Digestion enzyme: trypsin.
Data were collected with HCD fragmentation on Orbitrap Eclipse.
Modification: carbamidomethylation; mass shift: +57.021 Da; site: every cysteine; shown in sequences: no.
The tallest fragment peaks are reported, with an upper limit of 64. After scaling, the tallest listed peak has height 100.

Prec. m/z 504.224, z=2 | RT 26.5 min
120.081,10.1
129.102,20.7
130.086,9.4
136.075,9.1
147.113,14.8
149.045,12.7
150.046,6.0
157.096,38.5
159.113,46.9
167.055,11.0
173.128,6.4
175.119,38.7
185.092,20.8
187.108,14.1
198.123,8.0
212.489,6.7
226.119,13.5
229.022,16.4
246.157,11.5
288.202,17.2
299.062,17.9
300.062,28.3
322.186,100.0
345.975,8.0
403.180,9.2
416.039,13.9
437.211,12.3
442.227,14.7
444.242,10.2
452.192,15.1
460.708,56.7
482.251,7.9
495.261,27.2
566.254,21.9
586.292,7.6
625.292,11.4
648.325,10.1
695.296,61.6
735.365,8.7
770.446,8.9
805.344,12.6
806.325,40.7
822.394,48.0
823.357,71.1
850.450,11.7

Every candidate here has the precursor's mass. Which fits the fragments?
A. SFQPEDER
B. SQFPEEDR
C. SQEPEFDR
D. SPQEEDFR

(D)
Matching the b and y ions to the spectrum gives 2 for A, 2 for B, 4 for C and 8 for D.

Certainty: confident
What each peak is:
* 120.081 = immonium F
* 157.096 = a2+
* 175.119 = y1+
* 185.092 = b2+
* 198.123 = int(PQ-CO)
* 226.119 = int(PQ)
* 322.186 = y2+
* 403.180 = y6-H2O++
* 437.211 = y3+
* 452.192 = y7-NH3++
* 460.708 = y7++
* 566.254 = y4+
* 695.296 = y5+
* 805.344 = y6-H2O+
* 806.325 = y6-NH3+
* 823.357 = y6+